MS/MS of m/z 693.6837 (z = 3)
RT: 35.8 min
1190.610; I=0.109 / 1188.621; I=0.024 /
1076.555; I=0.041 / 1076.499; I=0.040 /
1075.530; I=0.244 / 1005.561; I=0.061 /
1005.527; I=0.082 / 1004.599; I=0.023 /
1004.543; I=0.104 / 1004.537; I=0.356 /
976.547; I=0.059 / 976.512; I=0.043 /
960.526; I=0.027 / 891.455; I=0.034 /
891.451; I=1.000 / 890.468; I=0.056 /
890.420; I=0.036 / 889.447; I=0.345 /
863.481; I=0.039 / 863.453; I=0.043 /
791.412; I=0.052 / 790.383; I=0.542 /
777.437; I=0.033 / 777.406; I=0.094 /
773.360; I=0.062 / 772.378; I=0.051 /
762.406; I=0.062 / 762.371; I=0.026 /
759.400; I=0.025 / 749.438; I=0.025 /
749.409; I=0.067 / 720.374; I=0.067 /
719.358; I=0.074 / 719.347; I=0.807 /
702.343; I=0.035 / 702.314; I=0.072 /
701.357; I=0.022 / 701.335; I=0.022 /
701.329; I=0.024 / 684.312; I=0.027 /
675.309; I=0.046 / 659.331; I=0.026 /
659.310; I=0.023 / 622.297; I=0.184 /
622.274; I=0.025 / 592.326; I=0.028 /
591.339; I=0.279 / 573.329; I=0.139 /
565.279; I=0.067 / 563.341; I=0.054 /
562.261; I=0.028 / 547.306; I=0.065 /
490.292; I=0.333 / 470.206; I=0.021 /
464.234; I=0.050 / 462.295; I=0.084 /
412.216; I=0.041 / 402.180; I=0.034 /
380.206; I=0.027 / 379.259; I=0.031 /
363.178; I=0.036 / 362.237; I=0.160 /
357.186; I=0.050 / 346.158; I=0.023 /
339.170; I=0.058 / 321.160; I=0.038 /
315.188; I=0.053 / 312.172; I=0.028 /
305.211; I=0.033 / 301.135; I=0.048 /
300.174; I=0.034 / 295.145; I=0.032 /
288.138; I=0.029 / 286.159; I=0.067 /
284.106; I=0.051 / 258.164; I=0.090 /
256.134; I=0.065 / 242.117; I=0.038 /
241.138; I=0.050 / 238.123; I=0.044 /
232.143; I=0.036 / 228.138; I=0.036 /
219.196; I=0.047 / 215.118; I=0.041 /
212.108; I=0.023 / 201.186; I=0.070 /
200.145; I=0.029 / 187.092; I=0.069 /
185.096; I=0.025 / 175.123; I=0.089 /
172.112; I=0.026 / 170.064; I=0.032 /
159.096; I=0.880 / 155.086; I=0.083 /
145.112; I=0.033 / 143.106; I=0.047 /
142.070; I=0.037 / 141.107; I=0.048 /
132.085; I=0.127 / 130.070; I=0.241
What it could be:
1. [iTRAQ8plex]-GQTWNIWVAPGTTMGR (70%)
2. [iTRAQ8plex]-GQTWNLWVAPGTTMGR (30%)
Identified fragments (first sequence): y7 at 719.35 | y8 at 790.38 | y9 at 889.45 | b2 at 490.29 | b3 at 591.34 | y10 at 1075.53 | y6 at 622.30 | b1 at 362.24 | b3-H2O at 573.33 | b7 at 1190.61 | b6 at 1004.54 | b4 at 777.41 | a2 at 462.30 | y7-NH3 at 702.31 | y5 at 565.28 | y8-NH3 at 773.36 | a6 at 976.55 | a3 at 563.34 | y8-H2O at 772.38 | y4 at 464.23 | y2-NH3 at 215.12 | y3 at 363.18 | y2 at 232.14 | b5 at 891.46 | tag ion at 305.21 | b4-H2O at 759.40 | y11 at 1188.62 | y3-NH3 at 346.16 | y7-H2O at 701.34

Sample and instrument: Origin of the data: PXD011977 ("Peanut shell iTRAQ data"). Species: Arachis hypogaea. Experimental condition: run type: fraction series; material: shell; extract: high-pH reversed-phase peptide fraction; itraq channels: mixed treatment conditions. The peptides result from digestion with trypsin. MS instrument: TripleTOF 5600.